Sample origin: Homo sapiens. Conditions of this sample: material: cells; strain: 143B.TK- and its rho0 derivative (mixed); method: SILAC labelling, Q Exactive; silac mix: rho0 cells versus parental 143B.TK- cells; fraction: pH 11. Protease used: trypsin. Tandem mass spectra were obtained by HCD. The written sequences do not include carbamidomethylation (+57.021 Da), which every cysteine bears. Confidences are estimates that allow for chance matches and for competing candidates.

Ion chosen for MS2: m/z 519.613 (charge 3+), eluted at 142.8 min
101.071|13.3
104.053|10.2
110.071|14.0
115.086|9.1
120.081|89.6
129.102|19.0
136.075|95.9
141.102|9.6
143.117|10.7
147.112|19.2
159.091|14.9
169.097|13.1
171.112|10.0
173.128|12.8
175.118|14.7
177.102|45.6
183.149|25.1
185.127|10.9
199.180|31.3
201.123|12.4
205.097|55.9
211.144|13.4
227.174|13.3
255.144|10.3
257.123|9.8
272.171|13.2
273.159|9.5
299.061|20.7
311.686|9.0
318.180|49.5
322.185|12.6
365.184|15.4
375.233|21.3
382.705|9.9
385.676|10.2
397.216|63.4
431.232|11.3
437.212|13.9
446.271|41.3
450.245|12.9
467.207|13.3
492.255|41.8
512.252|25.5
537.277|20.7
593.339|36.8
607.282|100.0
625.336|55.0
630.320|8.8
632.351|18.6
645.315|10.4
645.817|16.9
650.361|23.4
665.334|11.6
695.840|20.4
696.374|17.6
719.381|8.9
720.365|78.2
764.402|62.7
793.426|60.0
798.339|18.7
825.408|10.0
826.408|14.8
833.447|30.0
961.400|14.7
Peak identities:
147.112  y1
365.184  y3
512.252  y4
625.336  y5
696.374  y6
793.426  y7
397.216  y7++
171.112  b2
450.245  b5
537.277  b6
650.361  b7
764.402  b8
382.705  b8++
431.232  b9++
129.102  y1-H2O
632.351  b7-H2O
143.117  a2
104.053  imm. M
110.071  imm. H
120.081  imm. F
Best hit: VAAHASLNPALFSMK (secure, 99%)
Chemical formula: C70H113N19O19S
Share of listed intensity explained: 35%
Cleavages seen: 10 of 14
Organism: Homo sapiens